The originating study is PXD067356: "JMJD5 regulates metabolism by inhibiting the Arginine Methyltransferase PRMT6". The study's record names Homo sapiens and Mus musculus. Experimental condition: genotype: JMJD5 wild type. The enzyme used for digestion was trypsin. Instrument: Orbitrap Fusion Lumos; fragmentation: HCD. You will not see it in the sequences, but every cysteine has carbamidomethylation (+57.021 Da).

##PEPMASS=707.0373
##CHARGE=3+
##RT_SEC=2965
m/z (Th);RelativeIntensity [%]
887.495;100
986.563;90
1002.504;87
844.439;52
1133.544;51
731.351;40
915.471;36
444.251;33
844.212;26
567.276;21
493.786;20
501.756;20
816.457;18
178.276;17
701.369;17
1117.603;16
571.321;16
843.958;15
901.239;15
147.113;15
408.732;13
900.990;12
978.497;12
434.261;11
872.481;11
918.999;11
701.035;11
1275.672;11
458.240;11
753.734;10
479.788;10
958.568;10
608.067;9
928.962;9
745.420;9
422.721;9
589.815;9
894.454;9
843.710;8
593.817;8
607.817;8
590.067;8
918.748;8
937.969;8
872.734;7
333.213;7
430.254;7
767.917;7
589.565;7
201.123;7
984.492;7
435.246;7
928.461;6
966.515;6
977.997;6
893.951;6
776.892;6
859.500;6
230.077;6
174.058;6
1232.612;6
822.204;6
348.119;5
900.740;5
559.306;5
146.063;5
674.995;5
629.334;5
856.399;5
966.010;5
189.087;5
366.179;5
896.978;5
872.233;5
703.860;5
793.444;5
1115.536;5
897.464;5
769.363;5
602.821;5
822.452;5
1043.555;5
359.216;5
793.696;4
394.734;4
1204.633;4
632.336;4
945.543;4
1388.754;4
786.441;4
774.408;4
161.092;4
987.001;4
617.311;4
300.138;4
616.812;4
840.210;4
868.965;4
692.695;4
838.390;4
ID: TSSSRLLAAVMSALCHTSVK
Reliability: 99%
Molecular formula: C88H155N27O29S2 | Theoretical neutral mass: 2118.0925 Da | Precursor error: -1.2 ppm | Matched intensity: 72% | Order taken from the database: T1-S2, S3-L6, S18-V19
Peak labels: {"147.113": "y1+", "161.092": "a2+", "189.087": "b2+", "333.213": "y3+", "366.179": "y6++", "408.732": "b8++", "422.721": "y7++", "434.261": "y4+", "435.246": "b9-H2O++", "444.251": "b9++", "458.240": "y8++", "493.786": "b10++", "501.756": "y9++", "559.306": "b11++", "567.276": "y10++", "571.321": "y5+", "593.817": "b12-H2O++", "602.821": "b12++", "616.812": "y11++", "617.311": "y11++ isotope", "629.334": "b13-H2O++", "632.336": "b6+", "701.035": "prec-H2O+++", "701.369": "prec-NH3+++", "731.351": "y6+", "745.420": "b7+", "816.457": "b8+", "844.439": "y7+", "859.500": "a9+", "887.495": "b9+", "893.951": "b17++", "894.454": "b17++ isotope", "897.464": "y8-H2O+", "915.471": "y8+", "928.461": "b18-H2O++", "928.962": "b18-NH3++", "958.568": "a10+", "966.010": "y18++", "966.515": "y18++ isotope", "977.997": "b19-H2O++", "978.497": "b19-H2O++ isotope", "984.492": "y9-H2O+", "986.563": "b10+", "987.001": "b19++", "1002.504": "y9+", "1115.536": "y10-H2O+", "1117.603": "b11+", "1133.544": "y10+", "1204.633": "b12+", "1232.612": "y11+", "1275.672": "b13+", "1388.754": "b14+"}